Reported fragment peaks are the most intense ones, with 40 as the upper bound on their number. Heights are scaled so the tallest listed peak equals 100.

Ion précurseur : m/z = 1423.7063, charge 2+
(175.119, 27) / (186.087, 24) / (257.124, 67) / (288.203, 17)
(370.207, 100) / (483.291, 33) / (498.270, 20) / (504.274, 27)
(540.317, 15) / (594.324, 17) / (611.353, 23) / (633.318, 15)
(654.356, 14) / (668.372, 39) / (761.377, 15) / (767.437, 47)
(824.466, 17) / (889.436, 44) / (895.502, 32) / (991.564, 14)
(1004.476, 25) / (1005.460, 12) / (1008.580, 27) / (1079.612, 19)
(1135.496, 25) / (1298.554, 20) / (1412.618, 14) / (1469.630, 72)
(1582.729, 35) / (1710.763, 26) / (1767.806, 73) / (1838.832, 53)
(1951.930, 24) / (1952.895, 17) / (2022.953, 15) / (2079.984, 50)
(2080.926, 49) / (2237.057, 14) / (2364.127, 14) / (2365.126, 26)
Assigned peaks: 175.119 -> y1, 288.203 -> y2, 504.274 -> y4, 633.318 -> y5, 761.377 -> y6, 889.436 -> y7, 1004.476 -> y8, 1135.496 -> y9, 1298.554 -> y10, 1412.618 -> y11, 1469.630 -> y12, 1582.729 -> y13, 1710.763 -> y15, 1767.806 -> y16, 1838.832 -> y17, 1951.930 -> y18, 2022.953 -> y19, 2079.984 -> y20, 2364.127 -> y24, 186.087 -> b2, 257.124 -> b3, 370.207 -> b4, 483.291 -> b5, 540.317 -> b6, 611.353 -> b7, 668.372 -> b8, 767.437 -> b9, 824.466 -> b10, 895.502 -> b11, 1008.580 -> b12, 1079.612 -> b13, 594.324 -> b7-NH3, 991.564 -> b12-NH3, 2365.126 -> y24 isotope
Best candidate: NAALIGAGVGALAGGAIGNYMDQQESELR
Chance of being right: 99%
Chemical formula: C120H196N36O42S | Mass error: -1.7 ppm | Intensity explained: 90% | Cleavages seen: 25 of 28 | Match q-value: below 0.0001 | Order taken from the database: N1-A2, G15-A16, S26-E27

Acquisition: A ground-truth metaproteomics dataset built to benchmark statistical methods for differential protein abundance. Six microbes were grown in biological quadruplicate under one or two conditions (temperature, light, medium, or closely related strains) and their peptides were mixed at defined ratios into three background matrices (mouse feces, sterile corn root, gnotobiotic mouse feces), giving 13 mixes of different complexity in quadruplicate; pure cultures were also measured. Proteins were cut into peptides with trypsin. Data were collected with HCD fragmentation on Orbitrap Exploris 480.